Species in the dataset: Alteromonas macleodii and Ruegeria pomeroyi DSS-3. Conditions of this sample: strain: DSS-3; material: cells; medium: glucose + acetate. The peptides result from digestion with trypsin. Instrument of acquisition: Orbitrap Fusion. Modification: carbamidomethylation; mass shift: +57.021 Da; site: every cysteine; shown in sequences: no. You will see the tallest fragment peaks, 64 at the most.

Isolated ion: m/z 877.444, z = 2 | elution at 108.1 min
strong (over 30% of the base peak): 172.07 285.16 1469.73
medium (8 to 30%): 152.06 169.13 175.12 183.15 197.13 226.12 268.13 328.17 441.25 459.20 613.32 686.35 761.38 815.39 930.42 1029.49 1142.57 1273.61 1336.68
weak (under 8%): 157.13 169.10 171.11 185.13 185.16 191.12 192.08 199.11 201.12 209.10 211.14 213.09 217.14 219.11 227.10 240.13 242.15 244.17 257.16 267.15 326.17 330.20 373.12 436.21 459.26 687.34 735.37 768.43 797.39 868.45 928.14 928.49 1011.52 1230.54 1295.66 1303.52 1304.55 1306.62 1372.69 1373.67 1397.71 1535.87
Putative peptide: NGIPVMLVDEARPLDD (prob. 0.99)
Modifications: none
Formula: C75H124N20O26S
Share of listed intensity explained: 68%
Bonds covered: 10 of 15
Source protein: UPF0434 protein SPO3421 (SPO3421, Q5LMZ1)
Position in protein: 47-62
Residues the ladder does not order: N1-G2, A11-R12, P13-D16
Marked peaks:
169.13: internal PV-CO
171.11: internal GI
172.07: b2
183.15: internal IP-CO
197.13: internal PV
211.14: internal IP
257.16: a3
267.15: b3-H2O
268.13: b3-NH3
285.16: b3
326.17: internal PLD
328.17: internal PVM
441.25: internal IPVM
459.20: y4
686.35: y6
735.37: y13++
797.39: y7-H2O
815.39: y7
868.45: p-H2O++
930.42: y8
1029.49: y9
1142.57: y10
1273.61: y11
1295.66: b12
1372.69: y12
1469.73: y13